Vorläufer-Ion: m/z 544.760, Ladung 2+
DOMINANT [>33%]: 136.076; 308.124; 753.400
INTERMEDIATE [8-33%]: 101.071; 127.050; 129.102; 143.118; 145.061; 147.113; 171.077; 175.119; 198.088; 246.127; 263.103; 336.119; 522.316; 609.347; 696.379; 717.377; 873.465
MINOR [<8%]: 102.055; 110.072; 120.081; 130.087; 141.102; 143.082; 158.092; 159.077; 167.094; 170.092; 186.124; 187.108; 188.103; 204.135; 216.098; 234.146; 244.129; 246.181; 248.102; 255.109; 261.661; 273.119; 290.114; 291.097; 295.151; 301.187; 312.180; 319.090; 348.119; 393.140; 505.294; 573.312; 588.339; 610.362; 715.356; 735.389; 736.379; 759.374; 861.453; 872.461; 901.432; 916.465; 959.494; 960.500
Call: D[Carbamidomethyl]YGSSPLHR (tentative, 50%) or [Carbamidomethyl]-DYGSSPLHR (tentative, 40%)
Precursor neutral mass: 1087.505 Da
Assignments, taking the likeliest candidate: y1 (175.119), y2 (312.180), y4 (522.316), y4^2 (261.661), y5 (609.347), y6 (696.379), y7 (753.400), y8 (916.465), b2 (336.119), b3 (393.140), y1-NH3 (158.092), y2-NH3 (295.151), y7-H2O (735.389), y7-NH3 (736.379), a1 (145.061), a2 (308.124), Imm-H (110.072), Imm-Y (136.076)

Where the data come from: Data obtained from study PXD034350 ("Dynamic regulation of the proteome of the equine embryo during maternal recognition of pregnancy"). The material is from Equus caballus. Embryo samples concentrated on 10K Amicon filters, short SDS-PAGE, in-gel reduction, alkylation, LysC and trypsin digestion; nano-LC on a 50 cm C18 EasySpray column coupled to a Q Exactive HF-X, data-dependent acquisition, MaxQuant analysis. Sample details: material: embryo (conceptus). Proteolysis: trypsin. Fragmentation was done with HCD.